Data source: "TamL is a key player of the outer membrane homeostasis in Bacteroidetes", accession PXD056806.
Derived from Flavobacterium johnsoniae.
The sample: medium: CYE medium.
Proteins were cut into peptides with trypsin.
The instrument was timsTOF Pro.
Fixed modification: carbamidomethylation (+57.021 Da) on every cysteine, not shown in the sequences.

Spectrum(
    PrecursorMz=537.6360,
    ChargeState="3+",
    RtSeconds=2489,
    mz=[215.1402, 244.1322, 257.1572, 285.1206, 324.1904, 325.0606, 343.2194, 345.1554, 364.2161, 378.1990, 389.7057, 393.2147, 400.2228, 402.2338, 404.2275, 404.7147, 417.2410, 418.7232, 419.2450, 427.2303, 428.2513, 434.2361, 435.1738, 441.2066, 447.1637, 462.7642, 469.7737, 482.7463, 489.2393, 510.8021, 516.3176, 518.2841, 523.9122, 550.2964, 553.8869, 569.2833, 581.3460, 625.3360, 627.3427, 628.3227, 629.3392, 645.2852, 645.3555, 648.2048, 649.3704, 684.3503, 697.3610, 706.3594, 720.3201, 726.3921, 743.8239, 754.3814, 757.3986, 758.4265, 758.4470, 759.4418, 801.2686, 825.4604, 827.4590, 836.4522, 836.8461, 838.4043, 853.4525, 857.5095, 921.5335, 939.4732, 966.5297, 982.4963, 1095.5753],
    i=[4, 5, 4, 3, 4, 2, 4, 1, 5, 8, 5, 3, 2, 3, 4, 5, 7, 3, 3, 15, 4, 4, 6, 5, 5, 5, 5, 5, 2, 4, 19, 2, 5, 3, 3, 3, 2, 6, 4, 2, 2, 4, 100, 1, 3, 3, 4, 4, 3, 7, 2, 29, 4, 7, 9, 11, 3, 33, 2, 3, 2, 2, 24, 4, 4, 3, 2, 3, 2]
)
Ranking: {"GKRPEGEVIEVIER": "90%"}
Modifications: none
Chemical formula: C69H119N21O23
Precursor error: +4.6 ppm
Share of listed intensity explained: 58%
Backbone bonds with an ion: 6 of 13
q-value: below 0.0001
Protein: Ribonuclease R (rnr, A0A1M5HMR3)
Location: 131-144
Measured neutral mass: 1609.886 Da
Matched peaks: y3-NH3 at 400.2228; y3 at 417.2410; b8-NH3 2+ at 418.7232; b8 2+ at 427.2303; y4 at 516.3176; b6 at 625.3360; y5-H2O at 627.3427; y5-NH3 at 628.3227; y5 at 645.3555; a7 at 726.3921; b7 at 754.3814; y6 at 758.4470; a8 at 825.4604; b8 at 853.4525; y7 at 857.5095; b9 at 966.5297; b10 at 1095.5753